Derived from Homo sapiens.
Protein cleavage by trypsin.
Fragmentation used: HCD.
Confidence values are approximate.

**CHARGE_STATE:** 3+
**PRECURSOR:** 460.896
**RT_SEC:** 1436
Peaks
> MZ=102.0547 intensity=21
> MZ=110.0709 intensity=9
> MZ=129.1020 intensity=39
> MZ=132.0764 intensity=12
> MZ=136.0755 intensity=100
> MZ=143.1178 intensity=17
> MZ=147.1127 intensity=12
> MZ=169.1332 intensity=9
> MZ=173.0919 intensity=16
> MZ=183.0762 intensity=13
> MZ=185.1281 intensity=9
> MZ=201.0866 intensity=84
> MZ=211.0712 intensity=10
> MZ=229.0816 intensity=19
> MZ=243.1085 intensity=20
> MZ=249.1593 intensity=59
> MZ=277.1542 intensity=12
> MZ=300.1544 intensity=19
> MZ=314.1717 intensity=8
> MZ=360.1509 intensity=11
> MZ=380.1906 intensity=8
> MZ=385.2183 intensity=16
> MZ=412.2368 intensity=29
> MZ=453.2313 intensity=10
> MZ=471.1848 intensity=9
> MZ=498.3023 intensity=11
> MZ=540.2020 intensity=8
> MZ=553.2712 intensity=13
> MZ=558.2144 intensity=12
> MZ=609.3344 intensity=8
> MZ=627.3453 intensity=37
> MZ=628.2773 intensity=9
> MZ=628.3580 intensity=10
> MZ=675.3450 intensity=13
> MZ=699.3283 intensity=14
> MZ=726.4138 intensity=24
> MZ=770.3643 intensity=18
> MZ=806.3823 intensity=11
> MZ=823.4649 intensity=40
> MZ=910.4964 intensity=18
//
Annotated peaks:
147.1127,y1
385.2183,y3
498.3023,y4
627.3453,y5
726.4138,y6
823.4649,y7
412.2368,y7(2+)
910.4964,y8
229.0816,b2
471.1848,b4
558.2144,b5
129.1020,y1-H2O
609.3344,y5-H2O
211.0712,b2-H2O
540.2020,b5-H2O
201.0866,a2
243.1085,internal NQ
380.1906,internal ELH
102.0547,imm(E)
110.0709,imm(H)
First choice: (+42.01)-GENQSPVELHTK
Certainty: high, 99%
PTMs: acetylation on the N-terminus
Theoretical neutral mass: 1379.6681 Da
Intensity explained: 53%
Cleavages seen: 8 of 11
Protein: Carbonic anhydrase 3 (CA3, P07451)
Position in protein: 25-36
Precursor neutral mass: 1379.666 Da
Order not fixed by the main ion series: G1-E2, N3-Q4, H10-T11